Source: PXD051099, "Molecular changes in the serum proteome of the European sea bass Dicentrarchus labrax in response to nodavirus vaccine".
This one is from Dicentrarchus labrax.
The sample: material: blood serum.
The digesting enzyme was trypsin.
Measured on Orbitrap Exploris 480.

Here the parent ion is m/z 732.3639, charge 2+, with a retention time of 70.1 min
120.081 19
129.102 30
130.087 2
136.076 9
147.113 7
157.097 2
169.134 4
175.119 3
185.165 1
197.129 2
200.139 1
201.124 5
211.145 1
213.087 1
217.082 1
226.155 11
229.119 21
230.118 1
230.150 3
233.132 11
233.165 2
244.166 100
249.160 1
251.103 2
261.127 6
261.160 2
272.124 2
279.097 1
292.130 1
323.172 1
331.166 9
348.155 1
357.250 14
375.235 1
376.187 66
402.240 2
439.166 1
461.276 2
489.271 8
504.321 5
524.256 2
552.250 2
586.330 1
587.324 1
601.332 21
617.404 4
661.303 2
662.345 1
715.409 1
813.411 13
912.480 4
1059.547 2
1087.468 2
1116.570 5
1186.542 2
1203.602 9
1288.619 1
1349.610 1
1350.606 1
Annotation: 175.119 is y1 +R; 375.235 is y3 +SL; 601.332 is y5 +PE; 813.411 is y7 +PD; 912.480 is y8 +V; 1059.547 is y9 +F; 1116.570 is y10 +G; 1203.602 is y11 +S; 261.127 is b2 +M(ox)L; 552.250 is b5 +SGF; 197.129 is b2-CH4SO; 587.324 is b6-CH4SO; 233.132 is a2; 524.256 is a5; 292.130 is SGF internal; 120.081 is imm. F
Assignment: M(ox)LSGFVPDPESLR
Est. probability: 0.99
Error: +0.4 ppm
Explained intensity: 23%
Bond coverage: 8 of 12
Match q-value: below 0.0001
Source protein: Alpha-2-macroglobulin (LOC127362163, A0A8P4KEH9)
Taxon: Dicentrarchus labrax
Order not shown by the fragments: M1-L2, P7-D8, P9-E10, S11-L12